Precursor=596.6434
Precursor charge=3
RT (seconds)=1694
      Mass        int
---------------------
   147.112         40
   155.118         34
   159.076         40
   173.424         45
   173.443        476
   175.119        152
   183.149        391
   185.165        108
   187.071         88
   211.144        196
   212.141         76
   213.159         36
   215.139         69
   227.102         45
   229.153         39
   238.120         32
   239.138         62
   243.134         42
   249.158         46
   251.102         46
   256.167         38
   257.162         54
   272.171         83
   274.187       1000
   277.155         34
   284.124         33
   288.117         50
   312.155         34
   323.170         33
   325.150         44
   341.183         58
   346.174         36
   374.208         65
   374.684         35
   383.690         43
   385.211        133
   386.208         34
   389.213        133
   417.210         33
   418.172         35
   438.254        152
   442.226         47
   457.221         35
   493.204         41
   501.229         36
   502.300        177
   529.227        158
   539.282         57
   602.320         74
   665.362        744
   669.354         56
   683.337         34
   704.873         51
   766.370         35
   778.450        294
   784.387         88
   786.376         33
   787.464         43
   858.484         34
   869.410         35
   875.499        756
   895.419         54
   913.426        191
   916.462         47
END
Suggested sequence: [Delta:H(2)C(2)]-TKEPGSTGEPLYLDVR
Conf.: strong, 85%
Other contenders: none
Precursor mass error: -1.0 ppm | Matched intensity: 74% | Taxon: Clostridioides difficile | Precursor neutral mass: 1786.908 Da | Residues the ladder does not order: T1-K2, P4-G5, S6-G8
Peak assignments: 175.119 (y1+), 274.187 (y2+), 389.213 (y3+), 502.300 (y4+), 665.362 (y5+), 778.450 (y6+), 875.499 (y7+), 438.254 (y7++), 256.167 (b2+), 385.211 (b3+), 539.282 (b5+), 784.387 (b8+), 913.426 (b9+), 457.221 (b9++), 257.162 (y2-NH3+), 858.484 (y7-NH3+), 239.138 (b2-NH3+), 766.370 (b8-H2O+), 383.690 (b8-H2O++), 895.419 (b9-H2O+), 159.076 (internal-TG), 183.149 (internal-PL-CO), 187.071 (internal-GE), 211.144 (internal-PL), 227.102 (internal-EP), 249.158 (internal-LY-CO), 277.155 (internal-LY), 284.124 (internal-EPG), 288.117 (internal-TGE), 374.208 (internal-PLY), 529.227 (internal-PGSTGE), 602.320 (internal-PLYLD)

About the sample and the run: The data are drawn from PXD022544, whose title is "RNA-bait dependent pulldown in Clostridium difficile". The sample was obtained from Clostridioides difficile 630. Recorded for this sample: strain: 630; material: cell lysate; extract: RNA-bait pull-down eluate (streptavidin beads). Proteolysis: trypsin. The instrument was Orbitrap Fusion, and the fragmentation method was HCD.